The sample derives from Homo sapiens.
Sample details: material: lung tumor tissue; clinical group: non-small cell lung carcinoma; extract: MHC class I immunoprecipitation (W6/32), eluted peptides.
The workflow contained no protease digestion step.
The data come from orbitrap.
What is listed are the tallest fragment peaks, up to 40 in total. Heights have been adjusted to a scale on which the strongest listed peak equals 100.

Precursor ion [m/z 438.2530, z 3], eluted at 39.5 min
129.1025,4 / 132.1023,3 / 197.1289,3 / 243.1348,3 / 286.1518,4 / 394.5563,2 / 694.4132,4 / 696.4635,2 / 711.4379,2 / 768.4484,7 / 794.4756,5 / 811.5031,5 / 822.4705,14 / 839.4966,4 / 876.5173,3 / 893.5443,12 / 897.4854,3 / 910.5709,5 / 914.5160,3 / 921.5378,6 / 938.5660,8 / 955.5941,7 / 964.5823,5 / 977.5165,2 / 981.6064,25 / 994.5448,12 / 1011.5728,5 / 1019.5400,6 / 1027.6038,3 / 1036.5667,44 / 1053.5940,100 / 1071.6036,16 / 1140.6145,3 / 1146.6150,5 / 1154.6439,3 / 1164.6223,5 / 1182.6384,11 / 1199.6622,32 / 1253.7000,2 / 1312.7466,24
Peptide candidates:
1) RELRRQVDQL | 0.99
PTMs: none
Formula: C54H97N21O17
Matched intensity: 58%
Protein match: Vimentin (VIM, P08670)
Taxon: Homo sapiens
Order not shown by the fragments: R1-E2
Peaks accounted for: 132.10 y1, 914.52 y7, 1027.60 y8, 286.15 b2, 711.44 b5, 839.50 b6, 938.57 b7, 1053.59 b8, 243.13 y2-NH3, 897.49 y7-NH3, 694.41 b5-NH3, 822.47 b6-NH3, 921.54 b7-NH3, 1036.57 b8-NH3, 1164.62 b9-NH3, 811.50 a6, 910.57 a7, 1312.75 p